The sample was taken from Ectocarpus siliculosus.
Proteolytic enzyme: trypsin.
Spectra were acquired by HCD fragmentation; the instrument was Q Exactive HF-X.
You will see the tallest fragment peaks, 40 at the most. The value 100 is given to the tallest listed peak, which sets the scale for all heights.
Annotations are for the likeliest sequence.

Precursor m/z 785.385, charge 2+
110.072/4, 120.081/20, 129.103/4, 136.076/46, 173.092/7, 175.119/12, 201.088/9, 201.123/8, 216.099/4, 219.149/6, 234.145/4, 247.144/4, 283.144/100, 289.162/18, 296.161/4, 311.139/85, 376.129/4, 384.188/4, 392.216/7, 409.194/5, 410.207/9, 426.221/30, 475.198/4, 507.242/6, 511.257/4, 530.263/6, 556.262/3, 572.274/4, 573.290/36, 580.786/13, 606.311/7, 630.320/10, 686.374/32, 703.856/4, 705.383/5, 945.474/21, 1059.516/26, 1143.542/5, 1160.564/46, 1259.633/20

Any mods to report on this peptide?
Yes. Modification list: carbamidomethylation on C6.

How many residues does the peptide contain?
Number of residues: 12.

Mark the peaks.
y1 at 175.119, y2 at 289.162, y3 at 426.221, y4 at 573.290, y5 at 686.374, y7 at 945.474, y8 at 1059.516, y8++ at 530.263, y9 at 1160.564, y9++ at 580.786, y10 at 1259.633, y10++ at 630.320, y11++ at 703.856, b2 at 311.139, b3 at 410.207, b4 at 511.257, y3-NH3 at 409.194, y4-NH3 at 556.262, y9-NH3 at 1143.542, y9-NH3++ at 572.274, a2 at 283.144, internal VT at 201.123, internal TN at 216.099, internal FV-CO at 219.149, internal FV at 247.144, internal TNC(+57.02) at 376.129, internal VTNC(+57.02) at 475.198, immonium H at 110.072, immonium F at 120.081, immonium Y at 136.076

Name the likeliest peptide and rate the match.
YFVTNC(+57.02)VLFHNR (prob. 0.99)
Likely interfering peptide: EALM(+15.99)TTVHAMTATQM(+15.99)VVDGTSK, charge 3, m/z 785.37; its peaks: b2 at 201.088, y2 at 234.145, y4 at 392.216, y5 at 507.242, y6 at 606.311, y7 at 705.383